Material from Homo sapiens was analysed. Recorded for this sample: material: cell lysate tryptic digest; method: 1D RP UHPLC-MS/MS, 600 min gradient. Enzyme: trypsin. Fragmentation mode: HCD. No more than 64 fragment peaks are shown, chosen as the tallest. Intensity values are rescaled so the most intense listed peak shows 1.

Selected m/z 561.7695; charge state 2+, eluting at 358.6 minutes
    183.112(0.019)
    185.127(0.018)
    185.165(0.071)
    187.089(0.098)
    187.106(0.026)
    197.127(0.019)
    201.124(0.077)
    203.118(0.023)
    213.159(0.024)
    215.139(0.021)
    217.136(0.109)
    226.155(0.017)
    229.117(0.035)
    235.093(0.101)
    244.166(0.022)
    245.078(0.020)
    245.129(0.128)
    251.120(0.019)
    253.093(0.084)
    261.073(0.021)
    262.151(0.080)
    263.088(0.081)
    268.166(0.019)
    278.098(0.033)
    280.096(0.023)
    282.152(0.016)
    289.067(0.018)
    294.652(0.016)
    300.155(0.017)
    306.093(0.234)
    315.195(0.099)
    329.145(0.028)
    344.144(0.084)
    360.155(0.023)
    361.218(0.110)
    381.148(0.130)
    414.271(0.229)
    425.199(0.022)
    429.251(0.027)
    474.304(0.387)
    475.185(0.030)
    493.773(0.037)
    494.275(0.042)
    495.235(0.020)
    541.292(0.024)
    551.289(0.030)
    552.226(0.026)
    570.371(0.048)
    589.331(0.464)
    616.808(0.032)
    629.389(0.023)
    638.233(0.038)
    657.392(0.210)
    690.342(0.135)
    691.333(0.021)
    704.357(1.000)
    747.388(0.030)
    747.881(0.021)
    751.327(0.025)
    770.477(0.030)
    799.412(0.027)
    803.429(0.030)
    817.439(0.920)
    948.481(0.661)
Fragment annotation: 262.151 y2+ +SR; 361.218 y3+ +V; 474.304 y4+ +I; 589.331 y5+ +D; 704.357 y6+ +D; 817.439 y7+ +L; 948.481 y8+ +M; 306.093 b2+ +(+43.01)-MM; 278.098 a2+; 185.165 int. IV-CO; 187.106 int. VS; 201.124 int. LD-CO; 213.159 int. IV; 229.117 int. LD; 344.144 int. LDD; 475.185 int. MLDD
Likeliest peptide: (+43.01)-MMLDDIVSR [secure]
Modified residues: carbamylation on the N-terminus | Formula: C45H79N13O16S2 | Calculated monoisotopic mass: 1121.5209 Da | Matched intensity: 65% | Bond coverage: 7 of 8 | From protein: Far upstream element-binding protein 2 (KHSRP, Q92945) | Residues: 206-214 | Taxon: Homo sapiens | Precursor neutral mass: 1121.524 Da